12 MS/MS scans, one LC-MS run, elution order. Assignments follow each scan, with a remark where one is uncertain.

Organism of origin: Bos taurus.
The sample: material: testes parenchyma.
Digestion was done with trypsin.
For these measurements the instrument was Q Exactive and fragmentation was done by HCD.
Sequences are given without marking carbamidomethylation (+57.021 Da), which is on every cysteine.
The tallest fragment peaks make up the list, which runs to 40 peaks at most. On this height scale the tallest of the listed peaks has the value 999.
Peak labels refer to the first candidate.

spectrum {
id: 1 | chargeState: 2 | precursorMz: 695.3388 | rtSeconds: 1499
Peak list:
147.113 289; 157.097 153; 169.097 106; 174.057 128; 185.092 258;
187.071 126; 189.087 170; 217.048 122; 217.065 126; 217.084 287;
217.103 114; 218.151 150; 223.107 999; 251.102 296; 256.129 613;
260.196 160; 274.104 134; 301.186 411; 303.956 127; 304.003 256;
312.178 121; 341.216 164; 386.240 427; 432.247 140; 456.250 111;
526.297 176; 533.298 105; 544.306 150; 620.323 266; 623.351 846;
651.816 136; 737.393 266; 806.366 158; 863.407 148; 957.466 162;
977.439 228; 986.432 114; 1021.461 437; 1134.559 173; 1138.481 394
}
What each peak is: 147.113: y1, 218.151: y2, 386.240: y4, 544.306: y6, 806.366: y8, 1021.461: y10, 1134.559: y11, 651.816: y13²⁺, 185.092: b2, 256.129: b3, 456.250: b5, 526.297: y6-H2O, 957.466: y10-CH4SO, 986.432: b10-H2O, 157.097: a2, 274.104: internal-N(deam)GT
Peptide call: SPALSQM(ox)N(deam)GTPAAK
Probability correct: 99%
Matched intensity: 37% | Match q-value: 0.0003 | Organism: Bos taurus | Measured neutral mass: 1388.663 Da

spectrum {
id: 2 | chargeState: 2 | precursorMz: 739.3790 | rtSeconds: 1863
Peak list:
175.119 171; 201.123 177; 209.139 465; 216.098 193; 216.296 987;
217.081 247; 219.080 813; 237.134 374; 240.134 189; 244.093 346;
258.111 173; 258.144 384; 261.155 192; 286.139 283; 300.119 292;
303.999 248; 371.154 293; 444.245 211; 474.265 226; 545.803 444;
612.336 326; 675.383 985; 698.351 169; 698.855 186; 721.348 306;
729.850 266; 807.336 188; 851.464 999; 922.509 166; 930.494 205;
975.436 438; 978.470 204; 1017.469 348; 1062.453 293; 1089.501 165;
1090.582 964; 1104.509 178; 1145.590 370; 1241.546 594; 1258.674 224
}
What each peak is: 261.155: y2, 474.265: y4, 930.494: y8, 1145.590: y10, 1258.674: y11, 219.080: b2
Peptide call: AM(ox)ISQSQIQNVNK via the M+1 peak
Probability correct: 80%
Measured neutral mass: 1476.743 Da (M+1 peak)

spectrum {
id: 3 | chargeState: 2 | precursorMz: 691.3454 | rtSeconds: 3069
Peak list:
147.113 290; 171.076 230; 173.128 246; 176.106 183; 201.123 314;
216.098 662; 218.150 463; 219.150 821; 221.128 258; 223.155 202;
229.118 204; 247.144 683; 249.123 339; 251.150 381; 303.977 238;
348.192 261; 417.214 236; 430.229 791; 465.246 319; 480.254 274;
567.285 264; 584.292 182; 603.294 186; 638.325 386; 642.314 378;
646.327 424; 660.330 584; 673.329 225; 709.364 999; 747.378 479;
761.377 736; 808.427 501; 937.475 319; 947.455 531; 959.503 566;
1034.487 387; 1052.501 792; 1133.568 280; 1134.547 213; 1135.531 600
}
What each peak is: 567.285: y4, 638.325: y5, 709.364: y6, 808.427: y7, 937.475: y8, 1052.501: y9, 216.098: b3, 1034.487: y9-H2O
Peptide call: SGALDEVAAYQTR via the M+1 peak
Probability correct: 99%
Matched intensity: 26% | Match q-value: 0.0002 | Organism: Bos taurus | Measured neutral mass: 1380.676 Da (M+1 peak)

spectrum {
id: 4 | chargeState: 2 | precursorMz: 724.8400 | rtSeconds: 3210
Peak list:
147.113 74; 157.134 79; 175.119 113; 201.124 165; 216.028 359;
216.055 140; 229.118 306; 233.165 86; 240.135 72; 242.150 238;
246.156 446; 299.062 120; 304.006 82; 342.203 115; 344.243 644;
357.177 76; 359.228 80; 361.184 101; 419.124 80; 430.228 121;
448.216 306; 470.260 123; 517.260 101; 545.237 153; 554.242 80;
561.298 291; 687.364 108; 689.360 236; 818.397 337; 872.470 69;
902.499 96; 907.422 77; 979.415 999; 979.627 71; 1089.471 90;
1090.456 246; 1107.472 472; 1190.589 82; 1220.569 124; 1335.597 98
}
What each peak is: 175.119: y1, 246.156: y2, 361.184: y3, 448.216: y4, 561.298: y5, 979.415: y8, 1107.472: y9, 554.242: y9²⁺, 1220.569: y10, 1335.597: y11, 229.118: b2, 342.203: b3, 470.260: b4, 1089.471: y9-H2O, 1090.456: y9-NH3, 545.237: y9-H2O²⁺, 201.124: a2, 242.150: internal-IQ, 357.177: internal-DIQ, 419.124: internal-CEQ(deam)
Peptide call: LDIQCEQ(deam)LSDAR
Probability correct: 40%
Also possible: LDIQ(deam)CEQLSDAR (10%)
Too few site-determining ions to place the modification firmly.
Measured neutral mass: 1447.665 Da

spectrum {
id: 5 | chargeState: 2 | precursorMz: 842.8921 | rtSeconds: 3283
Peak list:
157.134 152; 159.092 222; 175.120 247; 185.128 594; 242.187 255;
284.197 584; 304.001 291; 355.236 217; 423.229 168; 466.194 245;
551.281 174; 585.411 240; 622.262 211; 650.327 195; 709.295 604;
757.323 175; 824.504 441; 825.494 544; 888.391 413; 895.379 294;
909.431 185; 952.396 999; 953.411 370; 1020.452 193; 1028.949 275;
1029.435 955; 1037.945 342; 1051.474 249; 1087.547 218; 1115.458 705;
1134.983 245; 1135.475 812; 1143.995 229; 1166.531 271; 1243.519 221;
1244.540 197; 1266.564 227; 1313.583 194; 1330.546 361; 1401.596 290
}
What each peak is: 175.120: y1, 622.262: y5, 709.295: y6, 895.379: y7, 952.396: y8, 1115.458: y9, 1243.519: y10, 1330.546: y11, 1401.596: y12, 185.128: b2, 284.197: b3, 355.236: b4, 157.134: a2, 159.092: imm W
Peptide call: ALVASQYGWSGNM(ox)ER
Probability correct: 99%
Matched intensity: 41% | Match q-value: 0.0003 | Organism: Bos taurus | Measured neutral mass: 1683.770 Da

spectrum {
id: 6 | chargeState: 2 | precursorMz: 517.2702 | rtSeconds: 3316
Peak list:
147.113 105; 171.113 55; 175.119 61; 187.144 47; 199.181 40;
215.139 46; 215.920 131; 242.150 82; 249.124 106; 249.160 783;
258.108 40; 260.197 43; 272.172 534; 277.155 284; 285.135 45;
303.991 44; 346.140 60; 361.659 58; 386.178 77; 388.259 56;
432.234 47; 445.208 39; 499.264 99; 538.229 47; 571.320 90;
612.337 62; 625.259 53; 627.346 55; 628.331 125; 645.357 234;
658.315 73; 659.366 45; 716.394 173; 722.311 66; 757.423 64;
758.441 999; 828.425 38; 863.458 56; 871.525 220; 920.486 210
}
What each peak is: 175.119: y1, 272.172: y2, 571.320: y5, 757.423: y7, 277.155: y5-H2O²⁺, 346.140: b3-H2O, 445.208: b4-H2O, 249.124: a2
Peptide call: EFSVIADPR
Probability correct: 99%
Matched intensity: 23% | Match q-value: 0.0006 | Organism: Bos taurus | Measured neutral mass: 1032.526 Da

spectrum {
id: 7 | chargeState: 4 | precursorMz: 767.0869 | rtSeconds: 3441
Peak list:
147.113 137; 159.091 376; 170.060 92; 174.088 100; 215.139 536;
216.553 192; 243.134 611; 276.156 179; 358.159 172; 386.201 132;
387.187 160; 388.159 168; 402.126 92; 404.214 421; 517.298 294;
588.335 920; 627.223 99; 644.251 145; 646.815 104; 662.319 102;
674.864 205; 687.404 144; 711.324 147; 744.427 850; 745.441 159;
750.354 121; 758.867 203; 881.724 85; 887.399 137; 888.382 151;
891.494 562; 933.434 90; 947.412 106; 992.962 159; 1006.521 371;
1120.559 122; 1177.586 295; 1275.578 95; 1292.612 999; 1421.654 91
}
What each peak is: none made
Peptide call: none found
Measured neutral mass: 3064.318 Da

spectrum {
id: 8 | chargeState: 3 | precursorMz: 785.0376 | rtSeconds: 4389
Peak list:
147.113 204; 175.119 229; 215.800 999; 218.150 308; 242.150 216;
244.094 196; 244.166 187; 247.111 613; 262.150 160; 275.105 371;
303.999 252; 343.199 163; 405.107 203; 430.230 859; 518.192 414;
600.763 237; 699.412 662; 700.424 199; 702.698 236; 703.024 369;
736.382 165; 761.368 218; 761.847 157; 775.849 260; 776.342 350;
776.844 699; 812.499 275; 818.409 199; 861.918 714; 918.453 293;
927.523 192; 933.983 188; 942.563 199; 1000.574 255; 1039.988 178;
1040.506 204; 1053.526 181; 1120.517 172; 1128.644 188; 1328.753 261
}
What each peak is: 147.113: y1, 218.150: y2, 430.230: y4, 818.409: y15²⁺, 861.918: y16²⁺, 918.453: y17²⁺, 1120.517: y20²⁺, 518.192: b4, 405.107: internal-CDQ(deam)
Peptide call: ICDQ(deam)ISDAVLDAHLQQDPDAK
Probability correct: 65%
Measured neutral mass: 2352.091 Da

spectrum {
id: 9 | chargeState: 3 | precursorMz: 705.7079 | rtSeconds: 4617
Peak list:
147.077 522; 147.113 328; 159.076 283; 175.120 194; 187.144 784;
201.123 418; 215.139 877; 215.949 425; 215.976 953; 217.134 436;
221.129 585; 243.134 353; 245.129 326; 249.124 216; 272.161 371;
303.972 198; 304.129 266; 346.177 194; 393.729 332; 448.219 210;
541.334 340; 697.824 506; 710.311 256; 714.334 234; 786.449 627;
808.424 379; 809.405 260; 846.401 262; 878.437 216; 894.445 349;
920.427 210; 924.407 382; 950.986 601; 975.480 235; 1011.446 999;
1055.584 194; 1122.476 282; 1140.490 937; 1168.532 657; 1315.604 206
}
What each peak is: 175.120: y1, 786.449: y7, 393.729: y7²⁺, 1055.584: y10, 808.424: y16²⁺, 894.445: y18²⁺, 950.986: y19²⁺, 215.139: b2, 187.144: a2
Peptide call: TLLGDGPVVADPTAPNVTVTR + a sodium ion in place of a proton (+21.982 Da) (site open)
Probability correct: 40%
Measured neutral mass: 2114.102 Da

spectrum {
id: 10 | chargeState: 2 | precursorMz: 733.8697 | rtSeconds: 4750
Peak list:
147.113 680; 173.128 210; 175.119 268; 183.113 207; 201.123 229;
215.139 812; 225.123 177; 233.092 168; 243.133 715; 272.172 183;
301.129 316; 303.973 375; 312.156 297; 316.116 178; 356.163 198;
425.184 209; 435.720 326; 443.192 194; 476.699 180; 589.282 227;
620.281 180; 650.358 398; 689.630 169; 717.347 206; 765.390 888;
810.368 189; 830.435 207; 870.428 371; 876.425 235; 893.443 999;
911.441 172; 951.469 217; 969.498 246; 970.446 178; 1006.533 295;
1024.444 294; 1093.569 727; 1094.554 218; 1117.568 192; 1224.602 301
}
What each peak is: 175.119: y1, 650.358: y5, 765.390: y6, 893.443: y7, 1006.533: y8, 1093.569: y9, 1224.602: y10, 243.133: b2, 876.425: y7-NH3, 225.123: b2-H2O, 356.163: b3-H2O, 443.192: b4-H2O, 215.139: a2, 173.128: internal-SL-CO, 183.113: internal-SL-H2O, 201.123: internal-SL
Peptide call: EIMSLQN(deam)SFQLR
Probability correct: 98%
Matched intensity: 53% | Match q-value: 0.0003 | Measured neutral mass: 1465.725 Da

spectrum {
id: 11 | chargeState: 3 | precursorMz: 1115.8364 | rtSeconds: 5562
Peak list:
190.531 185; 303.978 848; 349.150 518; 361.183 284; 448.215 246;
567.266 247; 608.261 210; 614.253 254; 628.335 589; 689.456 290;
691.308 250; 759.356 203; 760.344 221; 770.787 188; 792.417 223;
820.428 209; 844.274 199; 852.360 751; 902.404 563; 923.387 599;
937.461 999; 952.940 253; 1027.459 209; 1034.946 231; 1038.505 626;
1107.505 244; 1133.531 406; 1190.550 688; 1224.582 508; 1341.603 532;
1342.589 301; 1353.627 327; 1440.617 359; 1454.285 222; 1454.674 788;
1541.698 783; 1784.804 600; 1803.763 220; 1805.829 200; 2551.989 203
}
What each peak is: 852.360: y8, 923.387: y9, 1133.531: y11, 567.266: y11²⁺, 1190.550: y12, 902.404: y17²⁺, 952.940: y18²⁺, 608.261: b5, 820.428: b7, 1440.617: b12, 1541.698: b13
Peptide call: YSYPPLVDDDFQTPLCENGPIASEDEASSK via the M+1 peak
Probability correct: 90%
Matched intensity: 32% | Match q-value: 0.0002 | Organism: Bos taurus | Measured neutral mass: 3344.487 Da (M+1 peak)

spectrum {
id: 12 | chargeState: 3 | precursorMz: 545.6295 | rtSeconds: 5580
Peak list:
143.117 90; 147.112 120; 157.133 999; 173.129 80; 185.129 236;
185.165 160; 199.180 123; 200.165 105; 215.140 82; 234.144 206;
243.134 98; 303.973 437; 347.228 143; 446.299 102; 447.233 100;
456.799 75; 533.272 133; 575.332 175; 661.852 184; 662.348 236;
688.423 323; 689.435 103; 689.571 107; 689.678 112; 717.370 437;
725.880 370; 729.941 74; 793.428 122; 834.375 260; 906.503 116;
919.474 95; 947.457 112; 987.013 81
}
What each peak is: 147.112: y1, 234.144: y2, 347.228: y3, 446.299: y4, 575.332: y5, 688.423: y6, 661.852: y12²⁺, 725.880: y13²⁺, 185.129: b2, 834.375: b8, 947.457: b9, 215.140: y4-NH3²⁺, 717.370: y13-NH3²⁺, 157.133: a2, 243.134: internal-LE, 662.348: y12²⁺ M+1
Peptide call: AIQNVNDGILEVLSK, carrying a sodium ion in place of a proton (+21.982 Da) at an undetermined site
Probability correct: 90%
Measured neutral mass: 1633.867 Da